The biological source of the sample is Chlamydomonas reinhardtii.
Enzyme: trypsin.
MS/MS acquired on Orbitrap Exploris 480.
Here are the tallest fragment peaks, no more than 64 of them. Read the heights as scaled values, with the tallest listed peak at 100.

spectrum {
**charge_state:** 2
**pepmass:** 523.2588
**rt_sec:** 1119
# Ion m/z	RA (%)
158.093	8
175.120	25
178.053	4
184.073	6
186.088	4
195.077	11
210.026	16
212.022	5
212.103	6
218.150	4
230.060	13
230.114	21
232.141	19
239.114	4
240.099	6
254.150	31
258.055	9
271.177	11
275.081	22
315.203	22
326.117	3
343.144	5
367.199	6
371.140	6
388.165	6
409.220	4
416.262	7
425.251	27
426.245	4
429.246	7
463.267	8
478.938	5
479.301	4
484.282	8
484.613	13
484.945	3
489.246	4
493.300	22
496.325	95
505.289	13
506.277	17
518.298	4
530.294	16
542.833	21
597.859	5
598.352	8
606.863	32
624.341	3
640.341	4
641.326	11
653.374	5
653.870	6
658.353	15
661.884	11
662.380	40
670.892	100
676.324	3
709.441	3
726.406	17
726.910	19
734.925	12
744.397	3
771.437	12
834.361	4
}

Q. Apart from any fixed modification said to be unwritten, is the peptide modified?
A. Yes, this peptide carries carbamidomethylation on C1.

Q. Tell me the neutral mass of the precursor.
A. 1044.503 Da, calculated as (m/z − 1.00728) × 2.

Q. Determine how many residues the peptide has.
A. 9 residues in total.

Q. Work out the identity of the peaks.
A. 218.150 (y2), 258.055 (b2-17), 275.081 (b2), 315.203 (y3), 371.140 (b3-17), 388.165 (b3), 429.246 (y4), 530.294 (y5), 640.341 (y6-18), 641.326 (y6-17), 658.353 (y6), 771.437 (y7)

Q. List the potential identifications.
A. C(cam)NIQTNPAK 0.99

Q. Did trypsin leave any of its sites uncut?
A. None.

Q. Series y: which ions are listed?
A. y2, y3, y4, y5, y6 and y7.

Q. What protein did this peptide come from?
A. CR057 protein (CHLRE_03g172300v5, Q84X74), residues 88 to 96.